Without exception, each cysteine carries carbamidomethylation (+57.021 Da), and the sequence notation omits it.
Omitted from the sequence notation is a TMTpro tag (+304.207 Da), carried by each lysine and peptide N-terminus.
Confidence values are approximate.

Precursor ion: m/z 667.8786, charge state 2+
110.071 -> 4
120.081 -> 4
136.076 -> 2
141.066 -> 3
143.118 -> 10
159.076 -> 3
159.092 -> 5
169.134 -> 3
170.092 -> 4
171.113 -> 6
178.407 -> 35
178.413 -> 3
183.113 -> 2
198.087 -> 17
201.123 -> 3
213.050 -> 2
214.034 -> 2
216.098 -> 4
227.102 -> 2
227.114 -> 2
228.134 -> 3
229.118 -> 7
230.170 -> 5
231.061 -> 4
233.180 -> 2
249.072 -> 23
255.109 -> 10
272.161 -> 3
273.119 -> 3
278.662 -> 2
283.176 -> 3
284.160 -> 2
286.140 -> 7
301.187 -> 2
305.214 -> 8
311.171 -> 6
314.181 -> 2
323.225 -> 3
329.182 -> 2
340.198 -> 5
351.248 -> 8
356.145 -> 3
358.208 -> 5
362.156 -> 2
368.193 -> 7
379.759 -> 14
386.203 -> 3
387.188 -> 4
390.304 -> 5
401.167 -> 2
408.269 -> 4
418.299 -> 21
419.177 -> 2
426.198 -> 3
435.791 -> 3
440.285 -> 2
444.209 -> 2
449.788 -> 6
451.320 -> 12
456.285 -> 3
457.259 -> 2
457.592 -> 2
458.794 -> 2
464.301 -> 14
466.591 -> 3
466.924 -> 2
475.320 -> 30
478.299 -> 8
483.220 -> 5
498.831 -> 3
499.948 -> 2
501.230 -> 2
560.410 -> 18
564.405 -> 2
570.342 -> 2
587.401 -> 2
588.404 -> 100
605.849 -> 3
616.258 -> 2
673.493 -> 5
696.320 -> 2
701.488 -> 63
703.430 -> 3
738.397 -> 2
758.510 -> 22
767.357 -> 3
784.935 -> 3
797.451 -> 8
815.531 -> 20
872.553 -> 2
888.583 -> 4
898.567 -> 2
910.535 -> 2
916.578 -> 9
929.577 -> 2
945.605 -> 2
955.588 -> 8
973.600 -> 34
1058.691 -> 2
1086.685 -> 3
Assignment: IGIIGGTGLDD
Confidence: 99%
Other contenders: none
Calculated mass: 1333.7414 Da
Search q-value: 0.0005
Protein match: S-methyl-5'-thioadenosine phosphorylase (MTAP, Q13126)
Protein positions: 12-22
Order not fixed by the main ion series: none
Identified fragments: 249.072: y2, 362.156: y3, 419.177: y4, 418.299: b1, 475.320: b2, 588.404: b3, 701.488: b4, 758.510: b5, 815.531: b6, 916.578: b7, 973.600: b8, 1086.685: b9, 231.061: y2-H2O, 401.167: y4-H2O, 616.258: y7-H2O, 898.567: b7-H2O, 955.588: b8-H2O, 390.304: a1, 560.410: a3, 673.493: a4, 888.583: a7, 945.605: a8, 1058.691: a9, 141.066: int(GT-H2O), 143.118: int(GI-CO), 159.076: int(GT), 171.113: int(GI), 198.087: int(GGT-H2O), 201.123: int(LD-CO), 216.098: int(GGT), 228.134: int(IGG), 229.118: int(LD), 272.161: int(TGL), 273.119: int(GGTG), 286.140: int(GLD), 329.182: int(IGGT), 387.188: int(TGLD), 305.214: tag ion

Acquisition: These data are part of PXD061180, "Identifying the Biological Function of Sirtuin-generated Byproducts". Species sampled: Homo sapiens. Sample conditions: strain: HCT116; material: cell lysate; extract: soluble fraction after 48-58 °C heat gradient; multiplexed treatments: water control, O-acetyl-ADP-ribose, ADP-ribose, nicotinamide, NAD, AMP (1 mM each). Proteins were proteolysed with trypsin. The instrument in this experiment was Orbitrap Fusion Lumos; ions were fragmented by HCD.